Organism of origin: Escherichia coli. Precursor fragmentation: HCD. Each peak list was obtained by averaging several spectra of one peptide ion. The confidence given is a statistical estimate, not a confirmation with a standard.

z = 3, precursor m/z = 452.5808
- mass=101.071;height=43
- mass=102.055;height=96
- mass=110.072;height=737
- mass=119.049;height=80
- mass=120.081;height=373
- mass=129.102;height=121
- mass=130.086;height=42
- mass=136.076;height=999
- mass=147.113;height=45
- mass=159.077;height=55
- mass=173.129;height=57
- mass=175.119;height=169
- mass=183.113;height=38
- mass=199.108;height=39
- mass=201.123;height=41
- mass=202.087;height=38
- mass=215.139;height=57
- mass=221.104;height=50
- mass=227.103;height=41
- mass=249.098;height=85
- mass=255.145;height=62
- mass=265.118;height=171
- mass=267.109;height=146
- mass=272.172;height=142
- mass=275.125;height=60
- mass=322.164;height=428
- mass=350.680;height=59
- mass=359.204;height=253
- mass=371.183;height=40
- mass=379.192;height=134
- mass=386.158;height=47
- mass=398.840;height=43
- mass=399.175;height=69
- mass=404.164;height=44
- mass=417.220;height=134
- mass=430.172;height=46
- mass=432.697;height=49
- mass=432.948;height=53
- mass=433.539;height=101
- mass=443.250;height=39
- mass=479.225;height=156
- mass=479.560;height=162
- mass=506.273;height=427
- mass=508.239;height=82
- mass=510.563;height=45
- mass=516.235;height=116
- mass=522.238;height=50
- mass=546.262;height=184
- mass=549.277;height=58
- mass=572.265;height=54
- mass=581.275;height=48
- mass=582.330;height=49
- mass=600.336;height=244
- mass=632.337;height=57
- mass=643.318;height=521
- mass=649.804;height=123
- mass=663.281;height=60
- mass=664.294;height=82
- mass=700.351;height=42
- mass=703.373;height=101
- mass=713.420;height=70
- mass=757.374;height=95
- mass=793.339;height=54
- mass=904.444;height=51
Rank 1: KQITELPENQR (confidence 99%)
Mods: none
Elemental formula: C57H98N18O20
Calculated monoisotopic mass: 1354.7205 Da
Backbone bonds with an ion: 5 of 10
Order not shown by the fragments: K1-E5, N9-Q10
Fragment matches: {"643.318": "y5", "322.164": "y5++", "120.081": "b2-H2O++", "600.336": "b5", "546.262": "y4", "175.119": "y1", "417.220": "y3", "102.055": "E immonium", "713.420": "b6", "582.330": "b5-H2O", "101.071": "Q immonium"}